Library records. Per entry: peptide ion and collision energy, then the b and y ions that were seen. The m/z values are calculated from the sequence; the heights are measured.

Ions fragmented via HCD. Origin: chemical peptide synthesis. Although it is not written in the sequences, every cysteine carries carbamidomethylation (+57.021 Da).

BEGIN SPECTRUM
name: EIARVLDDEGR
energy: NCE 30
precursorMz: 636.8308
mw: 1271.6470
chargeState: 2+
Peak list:
175.119   260 y1,
232.140   640 y2,
243.134   50 b2,
361.183   1000 y3,
470.272   50 b4,
476.210   810 y4,
572.309   470 y10 2+,
591.237   140 y5,
682.425   40 b6,
704.321   180 y6,
797.452   750 b7,
803.389   210 y7,
912.479   960 b8,
1041.521   420 b9,
1098.543   130 b10
END SPECTRUM

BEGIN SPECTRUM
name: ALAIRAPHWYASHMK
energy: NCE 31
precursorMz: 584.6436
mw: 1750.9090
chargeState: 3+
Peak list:
147.113   486 y1,
185.128   314 b2,
256.166   86 b3,
278.153   229 y2,
298.698   29 b6 2+,
415.212   143 y3,
415.753   543 b8 2+,
461.716   57 y7 2+,
502.244   143 y4,
508.793   286 b9 2+,
525.351   57 b5,
573.281   400 y5,
590.325   200 b10 2+,
596.388   171 b6,
625.843   171 b11 2+,
669.359   229 b12 2+,
692.341   86 y11 2+,
736.345   628 y6,
737.889   171 b13 2+,
748.883   286 y12 2+,
784.401   1000 y13 2+,
803.409   57 b14 2+,
830.500   571 b8,
840.943   86 y14 2+,
922.424   428 y7,
1337.711   57 b12
END SPECTRUM

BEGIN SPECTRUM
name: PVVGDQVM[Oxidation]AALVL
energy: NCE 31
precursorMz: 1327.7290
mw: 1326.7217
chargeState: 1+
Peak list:
197.128   213 b2,
296.197   255 b3,
353.218   106 b4,
468.245   575 b5,
596.304   776 b6,
695.372   1000 b7,
842.408   436 b8,
913.445   979 b9
END SPECTRUM

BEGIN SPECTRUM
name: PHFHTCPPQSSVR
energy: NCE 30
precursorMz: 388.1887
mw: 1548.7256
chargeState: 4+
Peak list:
175.119   290 y1,
181.113   10 y3 2+,
224.629   20 y4 2+,
235.119   160 b2,
260.127   30 b4 2+,
274.187   200 y2,
310.651   60 b5 2+,
361.219   320 y3,
390.666   710 b6 2+,
439.192   310 b7 2+,
448.251   1000 y4,
487.719   40 b8 2+,
519.246   60 b4,
576.310   50 y5,
620.294   40 b5,
780.325   200 b6,
877.377   10 b7
END SPECTRUM

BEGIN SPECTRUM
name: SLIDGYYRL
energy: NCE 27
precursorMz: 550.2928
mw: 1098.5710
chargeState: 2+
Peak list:
201.123   630 b2,
288.203   30 y2,
314.207   90 b3,
429.234   40 b4,
450.235   130 y7 2+,
451.266   100 y3,
614.330   60 y4,
671.351   480 y5,
786.378   1000 y6,
899.462   650 y7
END SPECTRUM